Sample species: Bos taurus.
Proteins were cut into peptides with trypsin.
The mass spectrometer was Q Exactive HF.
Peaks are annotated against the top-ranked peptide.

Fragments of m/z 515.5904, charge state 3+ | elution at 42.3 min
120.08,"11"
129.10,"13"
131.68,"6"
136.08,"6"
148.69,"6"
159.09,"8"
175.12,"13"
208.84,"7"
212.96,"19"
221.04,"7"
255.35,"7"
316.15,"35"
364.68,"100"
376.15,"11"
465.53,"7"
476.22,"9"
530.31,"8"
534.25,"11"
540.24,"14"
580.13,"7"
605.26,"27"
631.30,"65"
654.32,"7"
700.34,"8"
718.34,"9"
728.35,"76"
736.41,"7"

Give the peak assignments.
y6²⁺	364.68
y6	728.35
y5	631.30
y5²⁺	316.15
b5	605.26
y1	175.12
int(VM[Oxidation]E)	376.15
y4	534.25
b6	718.34
b4	476.22
b6-H2O	700.34

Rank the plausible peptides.
TQVM[Oxidation]ELVPPANC[Propionamide]R 99%

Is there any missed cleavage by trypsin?
No.

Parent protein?
Guanidinoacetate N-methyltransferase (GAMT, Q2TBQ3), residues 209 to 221.

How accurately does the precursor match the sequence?
theoretical_mz=515.5902; error=+0.4 ppm.